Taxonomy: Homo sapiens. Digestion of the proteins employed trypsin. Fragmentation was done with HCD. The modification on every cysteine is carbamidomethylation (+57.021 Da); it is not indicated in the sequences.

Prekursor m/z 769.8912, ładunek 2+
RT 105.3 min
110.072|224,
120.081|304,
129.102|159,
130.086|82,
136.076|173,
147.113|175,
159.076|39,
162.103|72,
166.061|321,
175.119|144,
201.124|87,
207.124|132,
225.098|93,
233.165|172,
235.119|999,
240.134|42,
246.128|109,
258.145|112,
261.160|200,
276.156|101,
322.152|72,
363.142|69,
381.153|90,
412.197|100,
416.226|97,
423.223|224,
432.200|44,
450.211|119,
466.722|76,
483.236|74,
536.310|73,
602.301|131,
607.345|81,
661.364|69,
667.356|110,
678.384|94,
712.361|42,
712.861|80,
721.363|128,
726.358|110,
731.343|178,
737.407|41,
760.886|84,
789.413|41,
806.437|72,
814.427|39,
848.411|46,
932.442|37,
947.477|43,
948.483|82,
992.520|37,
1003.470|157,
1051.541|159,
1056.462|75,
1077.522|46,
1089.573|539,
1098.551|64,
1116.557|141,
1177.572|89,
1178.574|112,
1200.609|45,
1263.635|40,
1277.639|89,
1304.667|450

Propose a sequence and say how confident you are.
PHSQPWQAALFEK
Certainty: almost certain
Next best: none

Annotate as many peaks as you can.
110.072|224 [imm H],
120.081|304 [imm F],
129.102|159 [y1-H2O],
130.086|82 [y1-NH3],
136.076|173 [?],
147.113|175 [y1],
159.076|39 [?],
162.103|72 [?],
166.061|321 [?],
175.119|144 [?],
201.124|87 [?],
207.124|132 [a2],
225.098|93 [HS internal],
233.165|172 [LF-CO internal],
235.119|999 [b2],
240.134|42 [?],
246.128|109 [?],
258.145|112 [y2-H2O],
261.160|200 [LF internal],
276.156|101 [y2],
322.152|72 [b3],
363.142|69 [?],
381.153|90 [?],
412.197|100 [QPW internal],
416.226|97 [?],
423.223|224 [y3],
432.200|44 [b4-H2O],
450.211|119 [b4],
466.722|76 [b8^2],
483.236|74 [PWQA internal],
536.310|73 [y4],
602.301|131 [?],
607.345|81 [y5],
661.364|69 [y6-NH3],
667.356|110 [PWQAAL internal],
678.384|94 [y6],
712.361|42 [y12-H2O^2],
712.861|80 [y12-NH3^2],
721.363|128 [y12^2],
726.358|110 [?],
731.343|178 [?],
737.407|41 [?],
760.886|84 [precursor-H2O^2],
789.413|41 [y7-NH3],
806.437|72 [y7],
814.427|39 [?],
848.411|46 [?],
932.442|37 [b8],
947.477|43 [?],
948.483|82 [?],
992.520|37 [y8],
1003.470|157 [b9],
1051.541|159 [?],
1056.462|75 [?],
1077.522|46 [?],
1089.573|539 [y9],
1098.551|64 [b10-H2O],
1116.557|141 [b10],
1177.572|89 [?],
1178.574|112 [?],
1200.609|45 [y10-NH3],
1263.635|40 [b11],
1277.639|89 [?],
1304.667|450 [y11]

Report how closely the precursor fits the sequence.
theoretical_mz=769.8912; error=+0.1 ppm.

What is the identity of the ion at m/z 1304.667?
Identity of m/z 1304.667: y11 - the last 11 residues (SQPWQAALFEK), charge 1+.

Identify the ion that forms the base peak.
The ion at m/z 235.119 is b2, corresponding to the first 2 residues (PH), charge 1+.